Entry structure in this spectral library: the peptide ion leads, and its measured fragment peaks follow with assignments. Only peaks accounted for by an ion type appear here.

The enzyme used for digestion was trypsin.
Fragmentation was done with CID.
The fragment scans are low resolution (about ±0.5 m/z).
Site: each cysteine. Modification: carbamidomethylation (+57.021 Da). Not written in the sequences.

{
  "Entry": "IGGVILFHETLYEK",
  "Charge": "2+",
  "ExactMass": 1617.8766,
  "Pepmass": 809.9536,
  "peak_list": {"299.11": [26, "a4"], "327.07": [30, "b4"], "412.15": [17, "a5"], "440.05": [24, "b5"], "553.27": [21, "b6"], "653.29": [16, "y5"], "700.25": [23, "b7"], "800.66": [56, "parent-H2O 2+"], "837.27": [34, "b8"], "838.25": [21, "b8 iso1"], "919.34": [96, "y7"], "920.22": [25, "y7 iso1"], "966.42": [35, "b9"], "967.48": [20, "b9 iso1"], "1066.45": [100, "y8"], "1162.59": [18, "b11-H2O"], "1179.54": [97, "y9"], "1292.54": [58, "y10"], "1343.64": [49, "b12"]}
}
How sure: fairly confident, 90%